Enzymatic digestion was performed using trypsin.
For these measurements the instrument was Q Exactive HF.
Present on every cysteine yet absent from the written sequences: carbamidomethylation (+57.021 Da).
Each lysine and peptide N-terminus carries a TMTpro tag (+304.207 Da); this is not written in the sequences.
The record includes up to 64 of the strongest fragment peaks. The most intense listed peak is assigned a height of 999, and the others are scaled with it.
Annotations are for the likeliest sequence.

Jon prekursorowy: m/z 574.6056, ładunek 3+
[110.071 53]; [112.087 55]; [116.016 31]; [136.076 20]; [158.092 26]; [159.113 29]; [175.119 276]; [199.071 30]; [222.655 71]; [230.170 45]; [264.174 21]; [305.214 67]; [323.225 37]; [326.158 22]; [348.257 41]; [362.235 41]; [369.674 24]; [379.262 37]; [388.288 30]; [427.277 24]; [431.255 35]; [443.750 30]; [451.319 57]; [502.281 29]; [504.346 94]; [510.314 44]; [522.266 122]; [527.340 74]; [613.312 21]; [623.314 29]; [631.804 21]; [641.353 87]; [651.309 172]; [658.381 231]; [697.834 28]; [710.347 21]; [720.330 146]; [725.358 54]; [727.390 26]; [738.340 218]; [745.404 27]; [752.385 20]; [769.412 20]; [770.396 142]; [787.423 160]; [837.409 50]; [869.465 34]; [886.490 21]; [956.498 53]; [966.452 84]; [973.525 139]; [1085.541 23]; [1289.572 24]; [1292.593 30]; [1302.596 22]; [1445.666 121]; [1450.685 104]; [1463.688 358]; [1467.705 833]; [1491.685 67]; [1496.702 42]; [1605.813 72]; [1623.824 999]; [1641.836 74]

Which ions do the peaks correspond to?
175.119: y1 +R | 222.655: y3^2 +LR | 362.235: b1 +G | 522.266: b2 +C | 651.309: b3 +E | 738.340: b4 +S | 837.409: b5 +V | 966.452: b6 +E | 158.092: y1-NH3 | 427.277: y3-NH3 | 527.340: y4-H3PO4 | 264.174: y4-H3PO4^2 | 658.381: y5-H3PO4 | 369.674: y5-H2O^2 | 787.423: y6-H3PO4 | 886.490: y7-H3PO4 | 443.750: y7-H3PO4^2 | 973.525: y8-H3PO4 | 631.804: y10-H3PO4^2 | 720.330: b4-H2O | 725.358: b10-H3PO4^2 | 623.314: a3 | 710.347: a4 | 112.087: immonium R-NH3 | 305.214: intact tag

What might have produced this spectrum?
GCESVEMT(+79.97)LRR
ID confidence: high, 99%

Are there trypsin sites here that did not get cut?
No cut occurred after R10, so the count is 1.

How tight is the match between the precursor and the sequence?
Taking 574.6060 as the calculated m/z, the error equals -0.7 ppm.